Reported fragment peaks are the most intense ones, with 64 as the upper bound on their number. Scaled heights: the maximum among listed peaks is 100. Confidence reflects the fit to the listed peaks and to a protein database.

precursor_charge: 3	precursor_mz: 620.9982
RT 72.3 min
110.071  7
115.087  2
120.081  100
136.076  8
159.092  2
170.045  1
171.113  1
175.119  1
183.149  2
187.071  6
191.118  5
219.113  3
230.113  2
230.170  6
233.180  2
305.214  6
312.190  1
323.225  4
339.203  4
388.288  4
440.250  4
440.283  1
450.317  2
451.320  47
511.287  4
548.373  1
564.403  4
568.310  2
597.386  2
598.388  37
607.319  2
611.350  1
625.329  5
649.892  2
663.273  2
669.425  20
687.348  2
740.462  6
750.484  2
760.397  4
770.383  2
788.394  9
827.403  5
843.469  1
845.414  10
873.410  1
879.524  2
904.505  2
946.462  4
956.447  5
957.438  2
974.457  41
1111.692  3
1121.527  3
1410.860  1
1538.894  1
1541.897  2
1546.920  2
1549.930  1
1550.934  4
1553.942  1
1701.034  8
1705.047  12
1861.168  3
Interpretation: TPIQAGGYGEFAAFK[+304.2071], probability 99%
PTMs: a TMTpro tag on K15
Calculated mass: 1859.9742 Da
Share of listed intensity explained: 78%
Backbone bonds with an ion: 12 of 14
From protein: non-specific serine/threonine protein kinase (Braf, A0ABK0LDY4)
Residues: 823-837
Species: Rattus norvegicus
Neutral mass: 1859.973 Da
Order not fixed by the main ion series: T1-I3
Interpreted peaks: 451.32: y1 | 598.39: y2 | 669.43: y3 | 740.46: y4 | 312.19: b3 | 440.25: b4 | 511.29: b5 | 568.31: b6 | 625.33: b7 | 788.39: b8 | 845.41: b9 | 974.46: b10 | 1121.53: b11 | 607.32: b7-H2O | 770.38: b8-H2O | 827.40: b9-H2O | 956.45: b10-H2O | 957.44: b10-NH3 | 171.11: a2 | 760.40: a8 | 946.46: a10 | 187.07: int GE | 191.12: int FA-CO | 219.11: int FA | 339.20: int PIQ | 120.08: immonium F | 136.08: immonium Y | 305.21: intact tag

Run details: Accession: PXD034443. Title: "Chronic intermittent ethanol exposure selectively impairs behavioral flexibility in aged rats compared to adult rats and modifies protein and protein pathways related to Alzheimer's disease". The sample originates from Rattus norvegicus. Sample details: material: hippocampus; time: young adult (8 weeks old at start); tmt mix: ethanol gavage and water gavage rats; fraction: 23. Proteins were proteolysed with trypsin. Mass spectrometer used: Q Exactive HF.